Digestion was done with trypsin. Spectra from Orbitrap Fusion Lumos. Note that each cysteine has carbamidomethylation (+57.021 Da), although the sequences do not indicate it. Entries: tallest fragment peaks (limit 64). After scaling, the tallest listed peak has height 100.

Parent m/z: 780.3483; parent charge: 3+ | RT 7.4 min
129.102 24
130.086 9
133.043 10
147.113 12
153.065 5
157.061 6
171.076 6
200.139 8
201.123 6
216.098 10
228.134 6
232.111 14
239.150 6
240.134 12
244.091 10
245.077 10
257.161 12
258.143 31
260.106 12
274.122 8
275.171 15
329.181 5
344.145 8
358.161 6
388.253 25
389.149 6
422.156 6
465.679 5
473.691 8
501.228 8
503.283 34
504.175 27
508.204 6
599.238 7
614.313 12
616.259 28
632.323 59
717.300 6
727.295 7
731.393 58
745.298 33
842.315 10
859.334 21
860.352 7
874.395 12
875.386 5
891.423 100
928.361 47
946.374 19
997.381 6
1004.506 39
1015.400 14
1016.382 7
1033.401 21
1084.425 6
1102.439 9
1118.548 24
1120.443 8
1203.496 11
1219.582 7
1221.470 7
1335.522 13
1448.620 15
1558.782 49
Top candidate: KENEDENSSSTNLCVEDLQK [99%]
Modified residues: only the fixed ones
Monoisotopic mass: 2338.0231 Da
Precursor error: +0.0 ppm
Explained intensity: 89%
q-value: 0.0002
Neutral mass: 2338.023 Da
Residues the ladder does not order: K1-E2, N3-E4
Matched peaks: 129.102 (y1-H2O+), 130.086 (y1-NH3+), 133.043 (imm(C(cam))), 147.113 (y1+), 200.139 (internal-NL-CO), 216.098 (internal-TN), 228.134 (internal-NL), 232.111 (internal-CV-CO), 240.134 (b2-H2O+), 244.091 (internal-EN), 245.077 (internal-ED), 257.161 (y2-H2O+), 258.143 (b2+), 260.106 (internal-CV), 274.122 (internal-LC), 275.171 (y2+), 329.181 (internal-TNL), 344.145 (internal-VED), 358.161 (internal-EDL), 388.253 (y3+), 389.149 (internal-CVE), 473.691 (b8++), 501.228 (b4+), 503.283 (y4+), 504.175 (internal-CVED), 508.204 (b9-H2O++), 599.238 (b5-NH3+), 614.313 (y5-H2O+), 616.259 (b5+), 632.323 (y5+), 717.300 (a6+), 727.295 (b6-H2O+), 731.393 (y6+), 745.298 (b6+), 842.315 (b7-NH3+), 859.334 (b7+), 874.395 (y7-NH3+), 891.423 (y7+), 928.361 (b8-H2O+), 946.374 (b8+), 1004.506 (y8+), 1015.400 (b9-H2O+), 1016.382 (b9-NH3+), 1033.401 (b9+), 1102.439 (b10-H2O+), 1118.548 (y9+), 1120.443 (b10+), 1203.496 (b11-H2O+), 1219.582 (y10+), 1221.470 (b11+), 1335.522 (b12+), 1448.620 (b13+)